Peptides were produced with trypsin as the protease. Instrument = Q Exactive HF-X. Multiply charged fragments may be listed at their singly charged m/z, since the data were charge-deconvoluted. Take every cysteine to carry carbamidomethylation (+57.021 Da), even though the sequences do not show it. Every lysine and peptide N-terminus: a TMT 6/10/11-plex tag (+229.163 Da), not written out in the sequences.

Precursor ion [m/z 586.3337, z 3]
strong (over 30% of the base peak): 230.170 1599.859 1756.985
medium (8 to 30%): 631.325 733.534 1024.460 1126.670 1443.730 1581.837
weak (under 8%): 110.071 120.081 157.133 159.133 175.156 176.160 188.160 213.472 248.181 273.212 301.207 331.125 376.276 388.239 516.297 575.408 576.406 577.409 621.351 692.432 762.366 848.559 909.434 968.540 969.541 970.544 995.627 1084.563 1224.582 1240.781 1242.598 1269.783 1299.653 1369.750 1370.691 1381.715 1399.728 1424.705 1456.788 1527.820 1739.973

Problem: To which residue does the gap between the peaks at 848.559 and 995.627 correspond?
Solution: Spacing 147.068 -> phenylalanine (F), residue mass 147.068.

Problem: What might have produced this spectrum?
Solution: ASQDMFDKK
Assignment confidence: 99%
Not ruled out: nothing close

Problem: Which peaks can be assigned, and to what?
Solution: 120.08 (immonium F), 230.17 (whole tag), 273.21 (a1), 301.21 (b1), 331.13 (int(SQD)), 376.28 (y1), 388.24 (b2), 516.30 (b3), 621.35 (y6(2+)), 631.33 (b4), 733.53 (y2), 762.37 (b5), 848.56 (y3), 909.43 (b6), 995.63 (y4), 1024.46 (b7), 1126.67 (y5), 1369.75 (y7), 1381.72 (b8), 1456.79 (y8), 1756.99 (parent)

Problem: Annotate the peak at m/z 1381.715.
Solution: The peak at m/z 1381.715 is b8: the first 8 residues (ASQDMFDK), charge 1+.

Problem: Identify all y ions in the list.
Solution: y1, y2, y3, y4, y5, y6, y7 and y8.